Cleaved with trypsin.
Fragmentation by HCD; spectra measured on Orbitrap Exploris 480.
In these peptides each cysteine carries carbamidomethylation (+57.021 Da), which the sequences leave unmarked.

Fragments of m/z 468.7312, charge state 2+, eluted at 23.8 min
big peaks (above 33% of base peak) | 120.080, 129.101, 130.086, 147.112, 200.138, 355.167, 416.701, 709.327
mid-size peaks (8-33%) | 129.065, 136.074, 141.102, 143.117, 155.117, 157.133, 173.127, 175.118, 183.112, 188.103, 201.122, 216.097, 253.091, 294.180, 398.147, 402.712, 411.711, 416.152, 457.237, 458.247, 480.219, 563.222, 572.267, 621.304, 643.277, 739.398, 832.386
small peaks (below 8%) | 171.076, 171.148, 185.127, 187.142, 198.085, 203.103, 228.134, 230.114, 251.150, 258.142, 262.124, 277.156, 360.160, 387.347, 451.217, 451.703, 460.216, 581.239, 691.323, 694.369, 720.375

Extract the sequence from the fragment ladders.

Precursor: m/z 468.7312; charge: 2+; neutral mass: 935.448 Da.

The y ions, taken from the C-terminus, build up from water plus a proton (19.018):
y1 147.112: +128.094 = K
y2 294.180: +147.068 = F
y3 457.237: +163.057 = Y
y4 572.267: +115.030 = D
y5 709.327: +137.060 = H
Subtracting the last y ion from MH+: 227.13 = a gap that may be A + R, or L/I + N, or Q + V (this step gives no order)

We read the b series from the N-terminus, starting from a proton (1.007):
b2 228.134: +227.127 = a gap that may be A + R, or L/I + N, or Q + V (this step gives no order)
b4 480.219: +252.085 = a gap that may be D + H (this step gives no order)
b5 643.277: +163.058 = Y
Gap from the last b ion to MH+ - H2O: 275.17 = a gap that may be F + K (this step gives no order)

Putting the steps together: [227.127]HDYFK. This is not a full sequence.

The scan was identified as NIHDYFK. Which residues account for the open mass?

The gap of 227.127 is NI, calculated 227.127.
The peptide's calculated mass is 935.450 Da.

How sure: 99%
Peaks accounted for:
120.080	imm F
129.101	y1-18
130.086	y1-17
136.074	imm Y
147.112	y1
200.138	a2
228.134	b2
251.150	internal IH
253.091	internal HD
277.156	y2-17
294.180	y2
355.167	y5(2+)
411.711	y6(2+)
416.152	internal HDY
457.237	y3
460.216	parent-17(2+)
480.219	b4
563.222	internal HDYF
572.267	y4
643.277	b5
691.323	y5-18
709.327	y5